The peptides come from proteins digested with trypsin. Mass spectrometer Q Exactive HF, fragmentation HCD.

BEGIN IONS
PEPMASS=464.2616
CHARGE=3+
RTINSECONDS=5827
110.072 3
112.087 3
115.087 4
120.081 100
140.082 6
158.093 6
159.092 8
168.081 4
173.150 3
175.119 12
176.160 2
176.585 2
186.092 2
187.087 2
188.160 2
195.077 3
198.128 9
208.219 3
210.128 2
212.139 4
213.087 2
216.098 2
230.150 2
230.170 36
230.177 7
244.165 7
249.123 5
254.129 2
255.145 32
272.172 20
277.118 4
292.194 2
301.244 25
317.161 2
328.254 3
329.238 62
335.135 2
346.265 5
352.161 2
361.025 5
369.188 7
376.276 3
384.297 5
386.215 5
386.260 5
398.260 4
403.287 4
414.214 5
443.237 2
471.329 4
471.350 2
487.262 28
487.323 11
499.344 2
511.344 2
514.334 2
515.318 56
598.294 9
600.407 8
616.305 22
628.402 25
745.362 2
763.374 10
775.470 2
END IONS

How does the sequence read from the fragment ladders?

The precursor's neutral mass is 1389.763 Da, given m/z 464.2616 and charge 3+.

y fragments, read from the C-terminus, starting with one water and one proton (19.018):
y1 175.119: +156.101 = R
y2 272.172: +97.053 = P
y3 386.215: +114.043 = N
y4 487.262: +101.047 = T
y5 616.305: +129.043 = E
y6 763.374: +147.069 = F
Last y ion to whole peptide (MH+): 627.40 = a stretch of undetermined residues

Stepping through the b ions from the N-terminus, beginning from a proton (1.007):
b1 329.238: +328.231 = V with the terminal +229.16
b2 515.318: +186.080 = W
b3 628.402: +113.084 = L/I
b4 775.470: +147.068 = F

The peptide in the match is [+229.1629]-VWLFETNPR, at 1389.761 Da by calculation. Caveat: nothing in these steps tells L from I.

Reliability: 99%
Ion assignments:
R-NH3 immonium: 112.09
F immonium: 120.08
y(1)-NH3: 158.09
W immonium: 159.09
y(1): 175.12
internal-TN: 216.10
whole tag: 230.17
internal-FE-CO: 249.12
y(2)-NH3: 255.15
y(2): 272.17
internal-FE: 277.12
a(1): 301.24
b(1): 329.24
y(3)-NH3: 369.19
y(3): 386.22
y(4): 487.26
a(2): 487.32
b(2): 515.32
y(5)-H2O: 598.29
a(3): 600.41
y(5): 616.31
b(3): 628.40
y(6)-H2O: 745.36
y(6): 763.37
b(4): 775.47